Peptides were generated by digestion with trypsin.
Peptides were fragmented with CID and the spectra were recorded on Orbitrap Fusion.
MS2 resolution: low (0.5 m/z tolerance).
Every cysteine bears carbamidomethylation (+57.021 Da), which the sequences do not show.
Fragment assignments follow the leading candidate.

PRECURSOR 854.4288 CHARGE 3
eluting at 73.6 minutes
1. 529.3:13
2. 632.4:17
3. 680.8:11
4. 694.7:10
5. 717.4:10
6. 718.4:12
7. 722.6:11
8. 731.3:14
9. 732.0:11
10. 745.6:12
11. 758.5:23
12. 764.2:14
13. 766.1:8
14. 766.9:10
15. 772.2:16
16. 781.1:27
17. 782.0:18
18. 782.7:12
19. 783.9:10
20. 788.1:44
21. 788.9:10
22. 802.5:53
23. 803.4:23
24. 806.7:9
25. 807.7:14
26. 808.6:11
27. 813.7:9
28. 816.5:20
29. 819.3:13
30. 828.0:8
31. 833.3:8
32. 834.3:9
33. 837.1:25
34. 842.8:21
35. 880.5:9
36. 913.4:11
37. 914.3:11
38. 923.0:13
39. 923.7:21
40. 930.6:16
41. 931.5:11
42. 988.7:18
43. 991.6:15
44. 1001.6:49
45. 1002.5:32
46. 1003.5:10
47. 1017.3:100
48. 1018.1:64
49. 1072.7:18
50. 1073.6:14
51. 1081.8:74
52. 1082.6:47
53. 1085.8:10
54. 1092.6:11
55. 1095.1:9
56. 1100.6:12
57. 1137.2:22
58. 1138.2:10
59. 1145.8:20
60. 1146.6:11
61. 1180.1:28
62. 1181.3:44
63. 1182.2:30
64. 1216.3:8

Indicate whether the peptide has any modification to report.
No modification to report.

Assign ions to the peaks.
632.4 -> y6 | 745.6 -> y7 | 802.5 -> y8 | 930.6 -> y9 | 1001.6 -> y10 | 1100.6 -> y11 | 923.0 -> y18^2+ | 988.7 -> y19^2+ | 1017.3 -> y20^2+ | 1081.8 -> y21^2+ | 1145.8 -> y22^2+ | 1181.3 -> y23^2+ | 788.1 -> y23^3+ | 529.3 -> b5 | 717.4 -> b7 | 731.3 -> b14^2+ | 781.1 -> b15^2+ | 816.5 -> b16^2+ | 880.5 -> b17^2+ | 803.4 -> y8 isotope | 931.5 -> y9 isotope | 1002.5 -> y10 isotope

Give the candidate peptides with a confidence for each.
SLAQEGMDDLDSKAVAQGIEDAIGK (firm, 99%)

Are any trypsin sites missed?
Total missed: 1 (after K13).

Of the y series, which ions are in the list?
y6, y7, y8, y9, y10, y11, y18, y19, y20, y21, y22 and y23.